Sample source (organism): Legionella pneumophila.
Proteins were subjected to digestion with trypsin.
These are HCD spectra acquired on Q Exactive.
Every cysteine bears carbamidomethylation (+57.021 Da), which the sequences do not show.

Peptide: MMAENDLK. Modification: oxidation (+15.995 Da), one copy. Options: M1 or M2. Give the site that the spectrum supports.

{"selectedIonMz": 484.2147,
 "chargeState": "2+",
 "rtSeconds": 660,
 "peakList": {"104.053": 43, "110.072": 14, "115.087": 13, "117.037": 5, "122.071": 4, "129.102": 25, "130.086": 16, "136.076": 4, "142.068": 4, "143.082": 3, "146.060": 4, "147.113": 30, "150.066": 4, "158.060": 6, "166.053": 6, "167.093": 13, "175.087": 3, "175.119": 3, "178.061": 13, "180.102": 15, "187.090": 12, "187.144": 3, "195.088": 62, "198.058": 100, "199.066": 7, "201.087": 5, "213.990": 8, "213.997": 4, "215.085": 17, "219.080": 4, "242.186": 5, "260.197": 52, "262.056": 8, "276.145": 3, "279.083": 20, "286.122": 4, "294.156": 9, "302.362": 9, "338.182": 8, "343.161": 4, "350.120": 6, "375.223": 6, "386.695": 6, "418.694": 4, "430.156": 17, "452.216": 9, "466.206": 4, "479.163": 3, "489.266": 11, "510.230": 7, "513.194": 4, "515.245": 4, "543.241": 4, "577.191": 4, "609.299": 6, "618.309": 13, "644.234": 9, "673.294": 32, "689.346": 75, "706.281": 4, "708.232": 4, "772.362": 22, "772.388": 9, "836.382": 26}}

The site is M2: MM[Oxidation]AENDLK. When tested against y7^2+ at 418.694 and y7 at 836.382, the placement at M2 holds and the placement at M1 does not.

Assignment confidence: 98%
Annotated peaks: 689.346 y6 | 260.197 y2 | 104.053 imm M | 147.113 y1 | 836.382 y7 | 129.102 y1-H2O | 279.083 b2 | 215.085 b2-CH4SO | 430.156 internal AEND | 130.086 y1-NH3 | 618.309 y5 | 489.266 y4 | 644.234 b6-CH4SO | 452.216 prec-CH4SO^2+ | 772.388 y7-CH4SO | 350.120 b3 | 386.695 y7-CH4SO^2+ | 375.223 y3 | 242.186 y2-H2O | 708.232 b6 | 286.122 b3-CH4SO | 343.161 internal NDL | 418.694 y7^2+ | 479.163 b4